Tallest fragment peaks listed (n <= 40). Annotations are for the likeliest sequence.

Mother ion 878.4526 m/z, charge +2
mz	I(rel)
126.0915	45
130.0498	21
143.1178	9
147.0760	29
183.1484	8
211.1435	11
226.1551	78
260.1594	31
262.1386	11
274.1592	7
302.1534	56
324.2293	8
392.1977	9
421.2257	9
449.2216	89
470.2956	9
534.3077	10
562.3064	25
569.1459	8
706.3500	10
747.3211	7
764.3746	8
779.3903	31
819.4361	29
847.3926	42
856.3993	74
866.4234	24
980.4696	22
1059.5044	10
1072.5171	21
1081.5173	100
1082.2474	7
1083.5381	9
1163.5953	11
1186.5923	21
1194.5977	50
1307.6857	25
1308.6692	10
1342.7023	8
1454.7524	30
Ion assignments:
- 262.1386: y2 +DK
- 779.3903: y7
- 866.4234: y8 +S
- 980.4696: y9 +N
- 1081.5173: y10 +T
- 1194.5977: y11 +I
- 1307.6857: y12 +L
- 1454.7524: y13 +F
- 302.1534: b2 +(ac)-KM
- 449.2216: b3 +F
- 562.3064: b4 +L
- 143.1178: a1
- 274.1592: a2
- 421.2257: a3
- 534.3077: a4
- 392.1977: int. MFL
Proposed sequence: (ac)-KMFLITNSPSSFVDK
ID confidence: leaning
Other possibilities: K(ac)MFLITNSPSSFVDK [doubtful]
Observed mass: 1754.891 Da

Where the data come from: This sample is of Homo sapiens origin. Cleavage enzyme: trypsin. How were the ions fragmented? By HCD.